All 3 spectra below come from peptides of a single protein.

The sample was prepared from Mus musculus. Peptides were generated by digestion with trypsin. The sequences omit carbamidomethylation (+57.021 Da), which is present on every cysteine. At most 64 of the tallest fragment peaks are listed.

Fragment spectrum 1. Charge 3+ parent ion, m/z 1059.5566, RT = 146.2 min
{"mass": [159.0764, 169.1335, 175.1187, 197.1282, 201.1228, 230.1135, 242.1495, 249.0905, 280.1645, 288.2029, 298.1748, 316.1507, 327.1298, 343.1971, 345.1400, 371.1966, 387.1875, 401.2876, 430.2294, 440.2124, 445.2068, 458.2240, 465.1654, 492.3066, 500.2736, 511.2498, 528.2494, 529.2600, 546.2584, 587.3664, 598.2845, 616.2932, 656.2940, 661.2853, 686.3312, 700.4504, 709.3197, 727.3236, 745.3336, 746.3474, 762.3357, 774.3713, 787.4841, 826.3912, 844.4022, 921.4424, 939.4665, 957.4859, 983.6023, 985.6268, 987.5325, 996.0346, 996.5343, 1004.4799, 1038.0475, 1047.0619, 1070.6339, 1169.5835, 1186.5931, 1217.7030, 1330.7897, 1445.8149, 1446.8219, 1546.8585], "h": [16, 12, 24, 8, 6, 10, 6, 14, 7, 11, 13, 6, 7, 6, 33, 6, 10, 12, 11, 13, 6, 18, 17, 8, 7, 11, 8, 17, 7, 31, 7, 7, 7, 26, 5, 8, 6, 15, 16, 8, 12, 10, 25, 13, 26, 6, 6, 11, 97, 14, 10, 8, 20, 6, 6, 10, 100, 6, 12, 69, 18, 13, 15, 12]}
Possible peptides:
  SAADIASEVLQTPVTM(+15.99)TDLFSPVSIWLLR	0.99
Peak identities:
b2: 159.0764
internal PV-CO: 169.1335
y1: 175.1187
internal PV: 197.1282
internal VT: 201.1228
b3: 230.1135
internal LQ: 242.1495
internal TM(+15.99): 249.0905
internal TPV-H2O: 280.1645
y2: 288.2029
internal TPV: 298.1748
internal SEV: 316.1507
b4-H2O: 327.1298
internal LQT: 343.1971
b4: 345.1400
internal DIAS: 387.1875
y3: 401.2876
a5: 430.2294
b5-H2O: 440.2124
b5: 458.2240
internal TM(+15.99)TD: 465.1654
y8 2+: 492.3066
b6-H2O: 511.2498
b6: 529.2600
internal PVTM(+15.99)T: 546.2584
y4: 587.3664
b7-H2O: 598.2845
b7: 616.2932
internal PVTM(+15.99)TD: 661.2853
y5: 700.4504
b8-H2O: 727.3236
b8: 745.3336
y6: 787.4841
b9-H2O: 826.3912
b9: 844.4022
b10: 957.4859
y8: 983.6023
y17 2+: 996.0346
y18-NH3 2+: 1038.0475
y9: 1070.6339
b12: 1186.5931
y10: 1217.7030
y11: 1330.7897
y12: 1445.8149
y12 13C: 1446.8219
y13: 1546.8585

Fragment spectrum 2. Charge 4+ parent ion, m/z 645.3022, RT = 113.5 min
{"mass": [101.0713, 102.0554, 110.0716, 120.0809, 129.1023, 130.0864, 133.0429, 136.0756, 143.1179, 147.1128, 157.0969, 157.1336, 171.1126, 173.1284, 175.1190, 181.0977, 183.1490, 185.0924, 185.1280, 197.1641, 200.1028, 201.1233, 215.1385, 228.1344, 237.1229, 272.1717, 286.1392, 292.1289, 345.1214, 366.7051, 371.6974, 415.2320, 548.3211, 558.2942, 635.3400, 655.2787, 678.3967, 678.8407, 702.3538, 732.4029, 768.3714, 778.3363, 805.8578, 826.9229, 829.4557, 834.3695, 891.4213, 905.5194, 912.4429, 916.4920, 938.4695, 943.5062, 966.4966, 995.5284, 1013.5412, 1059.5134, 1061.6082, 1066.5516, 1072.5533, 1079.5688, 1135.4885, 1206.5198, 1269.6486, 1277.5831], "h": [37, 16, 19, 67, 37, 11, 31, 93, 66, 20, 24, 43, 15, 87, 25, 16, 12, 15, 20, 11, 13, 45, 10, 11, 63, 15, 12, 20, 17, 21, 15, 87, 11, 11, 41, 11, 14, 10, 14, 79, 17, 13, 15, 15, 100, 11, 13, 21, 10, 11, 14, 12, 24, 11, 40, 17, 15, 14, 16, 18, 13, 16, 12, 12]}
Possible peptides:
  GIFCHYLEDAAQCPSPPSYIPR	0.99
Peak identities:
immonium Q: 101.0713
immonium E: 102.0554
immonium H: 110.0716
immonium F: 120.0809
immonium C(cam): 133.0429
immonium Y: 136.0756
a2: 143.1179
internal PS-CO: 157.0969
b2: 171.1126
y1: 175.1190
internal PS: 185.0924
internal AQ: 200.1028
y2: 272.1717
internal CPS: 345.1214
y6 2+: 366.7051
y7 2+: 415.2320
y4: 548.3211
internal PPSYI: 558.2942
y6: 732.4029
b6: 778.3363
y7: 829.4557
b7: 891.4213
y8: 916.4920
y9-H2O: 995.5284
y9: 1013.5412
b9: 1135.4885
b10: 1206.5198
Apparently also in the isolation window: DIGVNIYAIGVR/2 at m/z 645.36, with b3 286.1392, y6 678.3967, y8 905.5194, y10 1061.6082

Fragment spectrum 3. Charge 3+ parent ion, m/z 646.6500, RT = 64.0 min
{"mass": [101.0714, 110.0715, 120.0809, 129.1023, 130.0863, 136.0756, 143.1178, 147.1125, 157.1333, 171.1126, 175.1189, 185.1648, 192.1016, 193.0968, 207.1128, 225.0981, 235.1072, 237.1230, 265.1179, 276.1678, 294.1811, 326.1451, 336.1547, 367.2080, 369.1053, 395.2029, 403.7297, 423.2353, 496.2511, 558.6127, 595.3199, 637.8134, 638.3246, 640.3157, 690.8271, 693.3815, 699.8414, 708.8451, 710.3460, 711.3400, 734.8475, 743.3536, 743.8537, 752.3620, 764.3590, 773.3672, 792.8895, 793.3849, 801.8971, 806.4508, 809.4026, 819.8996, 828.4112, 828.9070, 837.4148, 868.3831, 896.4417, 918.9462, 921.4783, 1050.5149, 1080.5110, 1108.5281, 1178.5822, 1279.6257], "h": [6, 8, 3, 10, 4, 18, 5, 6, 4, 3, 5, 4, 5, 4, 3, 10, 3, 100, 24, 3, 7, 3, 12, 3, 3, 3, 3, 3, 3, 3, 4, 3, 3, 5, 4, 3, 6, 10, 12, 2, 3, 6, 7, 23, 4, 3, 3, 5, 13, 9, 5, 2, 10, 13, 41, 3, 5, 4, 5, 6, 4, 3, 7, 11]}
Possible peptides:
  TYAVSHTQEDLNREFK	0.99
Peak identities:
immonium Q: 101.0714
immonium H: 110.0715
immonium F: 120.0809
y1-H2O: 129.1023
y1-NH3: 130.0863
immonium Y: 136.0756
internal AV-CO: 143.1178
y1: 147.1125
internal AV: 171.1126
internal YA-CO: 207.1128
internal SH: 225.0981
internal YA: 235.1072
a2: 237.1230
b2: 265.1179
y2-H2O: 276.1678
y2: 294.1811
internal SHT: 326.1451
b3: 336.1547
internal AVSH: 395.2029
y6 2+: 403.7297
y14 3+: 558.6127
y10 2+: 640.3157
y11-H2O 2+: 699.8414
y11 2+: 708.8451
y12-H2O 2+: 743.3536
y12-NH3 2+: 743.8537
y12 2+: 752.3620
y13-H2O 2+: 792.8895
y13-NH3 2+: 793.3849
y13 2+: 801.8971
y6: 806.4508
y14-H2O 2+: 828.4112
y14-NH3 2+: 828.9070
y14 2+: 837.4148
y15 2+: 918.9462
y7: 921.4783
y8: 1050.5149
y9: 1178.5822
y10: 1279.6257

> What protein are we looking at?
UDP-glucuronosyltransferase 1A7 (Ugt1a7, Q6ZQM8).

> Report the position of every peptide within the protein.
TYAVSHTQEDLNREFK (76-91), GIFCHYLEDAAQCPSPPSYIPR (172-193), SAADIASEVLQTPVTMTDLFSPVSIWLLR (227-255).

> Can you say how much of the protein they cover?
A total of 67 of 531 residues (13%).